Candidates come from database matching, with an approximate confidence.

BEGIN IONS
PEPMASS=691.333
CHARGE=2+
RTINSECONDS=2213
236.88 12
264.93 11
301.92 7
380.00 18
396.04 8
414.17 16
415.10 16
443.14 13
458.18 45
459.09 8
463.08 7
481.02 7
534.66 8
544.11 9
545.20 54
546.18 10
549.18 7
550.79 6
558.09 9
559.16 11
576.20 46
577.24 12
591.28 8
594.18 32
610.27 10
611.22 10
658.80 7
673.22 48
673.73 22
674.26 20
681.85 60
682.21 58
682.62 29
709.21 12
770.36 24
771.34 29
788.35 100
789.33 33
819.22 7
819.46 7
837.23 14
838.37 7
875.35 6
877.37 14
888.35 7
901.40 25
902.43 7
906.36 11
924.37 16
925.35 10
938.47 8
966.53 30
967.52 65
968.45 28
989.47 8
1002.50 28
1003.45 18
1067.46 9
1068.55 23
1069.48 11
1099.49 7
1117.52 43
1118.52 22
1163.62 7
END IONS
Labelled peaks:
458.18	y4+
545.20	y5+ +S
673.22	y6+ +Q
788.35	y7+ +D
901.40	y8+ +L
1002.50	y9+ +T
1117.52	y10+ +D
559.16	y10++
264.93	b2+ +TY
380.00	b3+ +D
481.02	b4+ +T
594.18	b5+ +L
709.21	b6+ +D
837.23	b7+ +Q
924.37	b8+ +S
1099.49	y10-H2O+
463.08	b4-H2O+
576.20	b5-H2O+
819.22	b7-H2O+
906.36	b8-H2O+
681.85	precursor-H2O++
459.09	y4+ iso1
546.18	y5+ iso1
577.24	b5-H2O+ iso1
789.33	y7+ iso1
838.37	b7+ iso1
902.43	y8+ iso1
925.35	b8+ iso1
1003.45	y9+ iso1
1118.52	y10+ iso1
Ranked matches: {"TYDTLDQSPVSR": "very high, 99%"}
Modified residues: none
Neutral mass: 1380.651 Da

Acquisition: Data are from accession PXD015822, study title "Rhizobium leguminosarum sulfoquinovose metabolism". The analysed material came from Rhizobium cf. leguminosarum. Recorded for this sample: material: whole cell lysate; treatment: sulfoquinovose. Cleaved with trypsin. These are CID spectra acquired on LTQ Orbitrap Elite. Fragments were measured at unit resolution, so match them within 0.5 m/z.